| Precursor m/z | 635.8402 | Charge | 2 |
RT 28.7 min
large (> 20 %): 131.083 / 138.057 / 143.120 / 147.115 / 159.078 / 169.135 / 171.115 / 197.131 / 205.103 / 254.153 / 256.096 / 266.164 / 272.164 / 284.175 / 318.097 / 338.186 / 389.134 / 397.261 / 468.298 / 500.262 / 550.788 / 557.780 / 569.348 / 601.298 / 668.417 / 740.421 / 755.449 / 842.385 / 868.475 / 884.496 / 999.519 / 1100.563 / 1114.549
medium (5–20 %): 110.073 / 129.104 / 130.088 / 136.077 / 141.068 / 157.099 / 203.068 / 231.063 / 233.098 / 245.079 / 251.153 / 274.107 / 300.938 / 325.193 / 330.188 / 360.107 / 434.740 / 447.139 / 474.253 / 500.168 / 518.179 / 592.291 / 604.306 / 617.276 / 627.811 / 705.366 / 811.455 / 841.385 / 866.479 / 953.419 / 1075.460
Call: AVTMGATNQHLK
Estimated confidence: high, 90%
Not ruled out: AVTMGATNQLHK (very low, 10%)
Two adjacent residues could be the other way round.
Molecular formula: C53H91N17O17S
Precursor mass error: +12.5 ppm
Explained intensity: 35%
Bond coverage: 7 of 11
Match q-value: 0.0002
Peak annotations under the best match:
- 110.073: Imm-H
- 129.104: y(1)-H2O+
- 130.088: y(1)-NH3+
- 143.120: a(2)+
- 147.115: y(1)+
- 171.115: b(2)+
- 254.153: b(3)-H2O+
- 272.164: b(3)+
- 397.261: y(3)+
- 434.740: y(8)++
- 500.262: y(9)++
- 550.788: y(10)++
- 740.421: y(6)+
- 811.455: y(7)+
- 868.475: y(8)+
- 999.519: y(9)+
- 1100.563: y(10)+
Likely also present: ASDDESVTALHK, 2+, precursor 636.82. Ions: b(2)+ 159.078, b(3)+ 274.107, y(2)+ 284.175, b(4)+ 389.134, y(4)+ 468.298, b(5)+ 518.179, y(5)+ 569.348, y(6)+ 668.417, y(7)+ 755.449, y(8)+ 884.496, y(10)+ 1114.549

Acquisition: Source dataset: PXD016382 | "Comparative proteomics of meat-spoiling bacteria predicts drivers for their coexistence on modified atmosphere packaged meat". Experimental condition: material: bacterial cells; medium: meat simulation medium; time: exponential growth phase. Proteolytic enzyme: trypsin. Tandem mass spectra were obtained on Q Exactive HF-X by means of HCD fragmentation.